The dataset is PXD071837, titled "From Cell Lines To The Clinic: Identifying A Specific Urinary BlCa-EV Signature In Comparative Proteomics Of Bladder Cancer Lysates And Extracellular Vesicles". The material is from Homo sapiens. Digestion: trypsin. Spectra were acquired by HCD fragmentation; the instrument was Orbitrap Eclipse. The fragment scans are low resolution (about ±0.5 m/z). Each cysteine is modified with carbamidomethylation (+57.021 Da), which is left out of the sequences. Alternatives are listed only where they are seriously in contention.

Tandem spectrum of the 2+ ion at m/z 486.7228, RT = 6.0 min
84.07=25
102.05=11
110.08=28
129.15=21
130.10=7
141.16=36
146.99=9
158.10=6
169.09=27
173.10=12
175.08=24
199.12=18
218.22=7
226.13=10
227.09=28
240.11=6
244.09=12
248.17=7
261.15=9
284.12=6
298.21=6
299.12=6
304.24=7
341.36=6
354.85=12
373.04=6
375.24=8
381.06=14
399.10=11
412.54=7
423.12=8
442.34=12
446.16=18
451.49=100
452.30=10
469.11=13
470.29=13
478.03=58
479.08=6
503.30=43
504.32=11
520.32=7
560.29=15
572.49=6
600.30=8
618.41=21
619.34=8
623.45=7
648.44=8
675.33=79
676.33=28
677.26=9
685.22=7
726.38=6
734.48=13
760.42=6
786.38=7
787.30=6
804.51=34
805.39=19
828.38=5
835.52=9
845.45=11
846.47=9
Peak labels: 141.16 -> a2+ | 158.10 -> y1-NH3+ | 169.09 -> b2+ | 175.08 -> y1+ | 298.21 -> b3+ | 304.24 -> y2+ | 375.24 -> y3+ | 446.16 -> y4+ | 451.49 -> y9++ | 478.03 -> parent-H2O++ | 503.30 -> y5+ | 504.32 -> y5+ M+1 | 600.30 -> y6-H2O+ | 618.41 -> y6+ | 619.34 -> y6+ M+1 | 675.33 -> y7+ | 676.33 -> y7+ M+1 | 786.38 -> y8-H2O+ | 804.51 -> y8+ | 805.39 -> y8+ M+1
Plausible peptides:
- APEGN(+0.98)GAAER [firm, 99%]
PTMs: deamidation on N5
Chemical formula: C38H61N13O17
Monoisotopic mass: 971.4308 Da
Precursor mass error: +0.2 ppm
Matched intensity: 54%
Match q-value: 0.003
Source protein: 2-oxoglutarate and iron-dependent oxygenase domain-containing protein 3 (OGFOD3, Q6PK18)
Protein positions: 11-20
Organism: Homo sapiens
Stretches of unproven order: none